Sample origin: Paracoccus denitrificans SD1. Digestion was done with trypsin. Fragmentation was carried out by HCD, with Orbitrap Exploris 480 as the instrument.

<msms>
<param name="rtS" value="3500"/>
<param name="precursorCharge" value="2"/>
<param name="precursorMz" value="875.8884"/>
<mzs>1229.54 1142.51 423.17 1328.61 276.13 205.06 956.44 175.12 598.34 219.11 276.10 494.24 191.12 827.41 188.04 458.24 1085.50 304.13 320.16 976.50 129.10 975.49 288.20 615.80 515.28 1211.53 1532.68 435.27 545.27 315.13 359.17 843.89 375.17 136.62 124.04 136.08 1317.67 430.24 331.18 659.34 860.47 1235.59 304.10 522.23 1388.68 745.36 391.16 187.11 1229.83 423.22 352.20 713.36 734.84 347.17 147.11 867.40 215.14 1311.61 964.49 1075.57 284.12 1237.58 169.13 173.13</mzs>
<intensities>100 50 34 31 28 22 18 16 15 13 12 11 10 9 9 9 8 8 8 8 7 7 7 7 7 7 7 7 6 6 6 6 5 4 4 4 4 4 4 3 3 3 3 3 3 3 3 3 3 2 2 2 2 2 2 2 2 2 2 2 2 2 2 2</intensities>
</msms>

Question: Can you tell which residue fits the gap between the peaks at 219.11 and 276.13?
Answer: It works out to 57.02, which fits glycine (G) (residue mass 57.02).

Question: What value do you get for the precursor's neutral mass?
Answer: 1749.762 Da. Working: subtract the proton mass 1.00728 from the m/z, then multiply by 2.

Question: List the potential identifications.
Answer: FAGM(+15.99)VSGEENDYFLR
Estimated confidence: 0.99

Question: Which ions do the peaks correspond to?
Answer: 175.12 y(1) | 288.20 y(2) | 435.27 y(3) | 598.34 y(4) | 713.36 y(5) | 827.41 y(6) | 956.44 y(7) | 1085.50 y(8) | 1142.51 y(9) | 1229.54 y(10) | 1328.61 y(11) | 1532.68 y(13) | 219.11 b(2) | 276.13 b(3) | 423.17 b(4) | 522.23 b(5) | 1211.53 y(10)-H2O | 1311.61 y(11)-NH3 | 359.17 b(4)-CH4SO | 458.24 b(5)-CH4SO | 545.27 b(6)-CH4SO | 191.12 a(2) | 494.24 a(5) | 843.89 precursor-CH4SO^2 | 187.11 int VS | 205.06 int GM(+15.99) | 276.10 int AGM(+15.99) | 304.13 int GM(+15.99)V | 375.17 int AGM(+15.99)V | 391.16 int GM(+15.99)VS | 136.08 imm. Y